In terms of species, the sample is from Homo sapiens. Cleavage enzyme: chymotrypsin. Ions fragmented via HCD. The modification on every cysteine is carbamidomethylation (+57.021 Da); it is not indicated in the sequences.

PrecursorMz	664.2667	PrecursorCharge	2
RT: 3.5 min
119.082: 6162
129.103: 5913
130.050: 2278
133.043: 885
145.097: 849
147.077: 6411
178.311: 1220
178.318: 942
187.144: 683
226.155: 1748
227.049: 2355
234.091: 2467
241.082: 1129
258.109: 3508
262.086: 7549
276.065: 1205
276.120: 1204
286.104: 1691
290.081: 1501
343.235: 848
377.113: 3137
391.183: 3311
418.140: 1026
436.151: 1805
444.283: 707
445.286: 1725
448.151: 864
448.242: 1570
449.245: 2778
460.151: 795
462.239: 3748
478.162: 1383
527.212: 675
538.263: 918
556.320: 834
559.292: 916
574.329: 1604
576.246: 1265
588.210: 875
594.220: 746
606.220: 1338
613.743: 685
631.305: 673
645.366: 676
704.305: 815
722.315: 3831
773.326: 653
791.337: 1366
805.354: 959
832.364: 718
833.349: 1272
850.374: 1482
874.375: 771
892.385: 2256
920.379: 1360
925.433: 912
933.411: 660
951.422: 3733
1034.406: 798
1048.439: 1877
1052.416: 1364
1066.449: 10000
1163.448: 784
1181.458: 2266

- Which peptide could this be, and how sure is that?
  TCDTQKGTCEQ - near certain, 99%

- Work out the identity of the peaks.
  130.05 -> y1-NH3, 133.04 -> immonium C(cam), 147.08 -> y1, 234.09 -> a2, 258.11 -> y2-H2O, 262.09 -> b2, 276.07 -> CD internal, 276.12 -> y2, 290.08 -> CE internal, 377.11 -> b3, 418.14 -> y3-H2O, 436.15 -> y3, 448.15 -> GTCE internal, 460.15 -> b4-H2O, 478.16 -> b4, 588.21 -> b5-H2O, 594.22 -> y5, 606.22 -> b5, 613.74 -> y10²⁺, 704.31 -> y6-H2O, 722.32 -> y6, 773.33 -> b7-H2O, 791.34 -> b7, 832.36 -> y7-H2O, 833.35 -> y7-NH3, 850.37 -> y7, 874.38 -> b8-H2O, 892.39 -> b8, 933.41 -> y8-H2O, 951.42 -> y8, 1034.41 -> b9-H2O, 1048.44 -> y9-H2O, 1052.42 -> b9, 1066.45 -> y9, 1163.45 -> b10-H2O, 1181.46 -> b10

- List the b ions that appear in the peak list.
  b2, b3, b4, b5, b7, b8, b9 and b10.